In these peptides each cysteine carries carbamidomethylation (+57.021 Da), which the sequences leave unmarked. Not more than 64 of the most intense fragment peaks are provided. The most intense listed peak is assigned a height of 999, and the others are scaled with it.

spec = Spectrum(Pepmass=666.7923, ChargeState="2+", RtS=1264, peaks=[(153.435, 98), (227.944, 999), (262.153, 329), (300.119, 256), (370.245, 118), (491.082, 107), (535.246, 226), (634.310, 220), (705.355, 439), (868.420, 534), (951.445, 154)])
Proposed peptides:
* DTTM(+15.99)YAVSADSR (0.90)
Modified residues: oxidation on M4
Chemical formula: C53H85N15O23S
Precursor error: +2.8 ppm
Share of listed intensity explained: 58%
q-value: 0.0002
Fragment matches:
868.420: y8
705.355: y7
262.153: y2
300.119: b3-H2O
535.246: y5
634.310: y6

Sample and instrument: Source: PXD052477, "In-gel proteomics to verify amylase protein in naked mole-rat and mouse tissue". The study covers Mus musculus and Heterocephalus glaber. Conditions of this sample: extract: in-gel tryptic digest. Proteolysis: trypsin. Setup: Orbitrap Exploris 480, HCD.